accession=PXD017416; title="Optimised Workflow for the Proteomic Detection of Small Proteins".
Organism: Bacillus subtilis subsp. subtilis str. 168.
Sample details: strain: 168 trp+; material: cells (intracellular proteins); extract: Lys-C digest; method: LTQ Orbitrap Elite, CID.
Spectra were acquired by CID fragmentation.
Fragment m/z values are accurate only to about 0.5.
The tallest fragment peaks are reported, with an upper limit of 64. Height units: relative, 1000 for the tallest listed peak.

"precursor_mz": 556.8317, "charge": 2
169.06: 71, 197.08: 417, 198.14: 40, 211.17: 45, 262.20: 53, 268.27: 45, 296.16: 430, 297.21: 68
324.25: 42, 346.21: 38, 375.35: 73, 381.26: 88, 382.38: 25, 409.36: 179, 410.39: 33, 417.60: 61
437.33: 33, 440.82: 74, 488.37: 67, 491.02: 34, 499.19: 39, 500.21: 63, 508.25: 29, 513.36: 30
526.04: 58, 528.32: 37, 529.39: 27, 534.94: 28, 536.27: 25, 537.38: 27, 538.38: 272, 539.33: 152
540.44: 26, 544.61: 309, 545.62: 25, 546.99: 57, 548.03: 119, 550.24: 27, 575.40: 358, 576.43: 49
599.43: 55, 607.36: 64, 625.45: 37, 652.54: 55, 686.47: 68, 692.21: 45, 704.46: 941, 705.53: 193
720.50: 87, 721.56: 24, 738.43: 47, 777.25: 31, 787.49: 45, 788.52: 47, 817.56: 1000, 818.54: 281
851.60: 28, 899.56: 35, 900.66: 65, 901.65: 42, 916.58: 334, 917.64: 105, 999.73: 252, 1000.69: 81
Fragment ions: none made
Candidate: unknown